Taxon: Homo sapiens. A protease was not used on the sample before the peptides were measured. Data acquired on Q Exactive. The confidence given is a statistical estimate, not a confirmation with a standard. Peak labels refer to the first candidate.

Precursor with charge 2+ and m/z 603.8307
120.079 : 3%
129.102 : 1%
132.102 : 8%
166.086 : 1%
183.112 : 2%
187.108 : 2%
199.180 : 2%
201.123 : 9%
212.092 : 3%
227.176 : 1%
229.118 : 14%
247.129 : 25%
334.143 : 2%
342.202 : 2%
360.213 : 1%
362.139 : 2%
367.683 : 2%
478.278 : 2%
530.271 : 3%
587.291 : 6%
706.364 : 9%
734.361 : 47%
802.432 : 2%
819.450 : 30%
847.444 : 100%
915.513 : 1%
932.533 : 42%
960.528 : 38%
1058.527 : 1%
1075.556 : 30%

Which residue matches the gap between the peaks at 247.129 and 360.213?
Observed difference: 113.084. Matching residue: leucine or isoleucine (L/I). Residue mass: 113.084.

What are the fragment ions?
y1+ +L 132.10, y2+ +D 247.13, y3+ +I 360.21, b4+ 530.27, b5+ +G 587.29, b6+ +F 734.36, b6++ 367.68, b7+ +L 847.44, b8+ +I 960.53, b9+ +D 1075.56, y2-H2O+ 229.12, y3-H2O+ 342.20, b9-NH3+ 1058.53, a6+ 706.36, a7+ 819.45, a8+ 932.53, LI-CO internal 199.18, LI internal 227.18, immonium F 120.08

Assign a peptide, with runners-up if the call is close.
RPFEGFLIDL [very strong, 99%]

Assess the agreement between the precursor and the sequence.
Theoretical m/z 603.8295; mass error +2.0 ppm.

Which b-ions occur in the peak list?
b4, b5, b6, b7, b8 and b9.